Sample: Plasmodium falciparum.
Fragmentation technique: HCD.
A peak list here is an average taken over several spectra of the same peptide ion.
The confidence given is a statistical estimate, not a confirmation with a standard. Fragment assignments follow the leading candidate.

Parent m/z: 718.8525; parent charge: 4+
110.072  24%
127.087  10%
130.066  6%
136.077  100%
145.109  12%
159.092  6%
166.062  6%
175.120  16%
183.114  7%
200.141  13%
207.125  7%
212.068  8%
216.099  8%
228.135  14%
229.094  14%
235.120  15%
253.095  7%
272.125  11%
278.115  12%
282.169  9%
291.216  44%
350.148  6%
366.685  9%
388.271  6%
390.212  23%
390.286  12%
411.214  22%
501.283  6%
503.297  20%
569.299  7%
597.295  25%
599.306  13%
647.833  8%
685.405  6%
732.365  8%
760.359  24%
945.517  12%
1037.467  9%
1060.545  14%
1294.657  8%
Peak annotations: 175.120 y1 +R | 390.212 y3 +SQ | 503.297 y4 +I | 945.517 y8 | 1060.545 y9 +D | 599.306 y10^2 +H | 1294.657 y11 +P | 647.833 y11^2 | 282.169 b1 +[+144.1021]-H | 411.214 b2 +E | 597.295 b3 +W | 760.359 b4 +Y | 1037.467 b6 +YN | 569.299 a3 | 732.365 a4 | 200.141 int. NL-CO | 207.125 int. PH-CO | 216.099 int. NT | 228.135 int. NL | 229.094 int. NN | 235.120 int. PH | 253.095 int. HD | 278.115 int. YN | 350.148 int. WY | 110.072 imm(H) | 136.077 imm(Y) | 159.092 imm(W) | 145.109 cleaved tag
Possible identities: {"[+144.1021]-HEWYYNLLNNSPHDNTNIISQR": "very strong, 99%"}
Modifications: an iTRAQ 4-plex tag on the N-terminus | Chemical formula: C124[13C]3H186N37[15N]O39 | Share of listed intensity explained: 78% | Stretches of unproven order: Y5-N6, L7-S11, N15-I18, S20-Q21